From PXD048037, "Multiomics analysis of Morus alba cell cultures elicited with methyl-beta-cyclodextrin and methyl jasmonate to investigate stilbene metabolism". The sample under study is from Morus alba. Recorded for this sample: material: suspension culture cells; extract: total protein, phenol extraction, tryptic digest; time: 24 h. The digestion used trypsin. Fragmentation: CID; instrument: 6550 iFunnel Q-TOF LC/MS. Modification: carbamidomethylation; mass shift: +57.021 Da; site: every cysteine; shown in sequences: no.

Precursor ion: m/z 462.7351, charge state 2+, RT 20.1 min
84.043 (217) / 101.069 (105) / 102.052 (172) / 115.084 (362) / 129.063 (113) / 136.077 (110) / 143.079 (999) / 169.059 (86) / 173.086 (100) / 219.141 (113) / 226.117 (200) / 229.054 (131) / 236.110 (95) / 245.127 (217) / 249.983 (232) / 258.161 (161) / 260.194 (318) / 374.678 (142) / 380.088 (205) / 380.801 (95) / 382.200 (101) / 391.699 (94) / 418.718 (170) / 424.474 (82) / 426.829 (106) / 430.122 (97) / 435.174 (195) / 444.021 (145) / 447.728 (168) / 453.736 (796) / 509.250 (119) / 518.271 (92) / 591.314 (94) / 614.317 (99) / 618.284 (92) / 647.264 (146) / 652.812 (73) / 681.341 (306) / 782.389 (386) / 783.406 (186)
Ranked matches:
  AATYEEIK (prob. 0.30)
Observed mass: 923.456 Da
Peak identities:
84.043 → E-H2O immonium
115.084 → a2
136.077 → Y immonium
143.079 → b2
226.117 → b3-H2O
260.194 → y2
391.699 → y6^2+
453.736 → precursor-H2O^2+
518.271 → y4
647.264 → b6-H2O
681.341 → y5
782.389 → y6